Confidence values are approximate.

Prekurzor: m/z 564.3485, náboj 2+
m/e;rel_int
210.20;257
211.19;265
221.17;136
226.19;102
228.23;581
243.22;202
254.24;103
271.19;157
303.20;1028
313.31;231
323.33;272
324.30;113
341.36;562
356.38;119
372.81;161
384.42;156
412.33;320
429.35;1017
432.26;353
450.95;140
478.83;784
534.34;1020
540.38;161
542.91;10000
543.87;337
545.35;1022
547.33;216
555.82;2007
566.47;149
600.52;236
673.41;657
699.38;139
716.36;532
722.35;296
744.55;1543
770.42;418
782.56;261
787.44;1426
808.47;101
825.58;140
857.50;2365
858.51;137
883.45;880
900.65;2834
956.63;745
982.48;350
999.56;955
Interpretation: unidentified
Measured neutral mass: 1126.682 Da

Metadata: In terms of species, the sample is from Caenorhabditis elegans. Conditions of this sample: strain: N2; genotype: wild type; material: whole worms; time: young adult; extract: amyloid enrichment (water-recovered, NaCl-precipitated insoluble fraction). Proteolysis: trypsin. Fragmentation by HCD; spectra measured on Orbitrap Fusion Lumos. Low-resolution MS/MS; allow 0.5 m/z on fragment masses.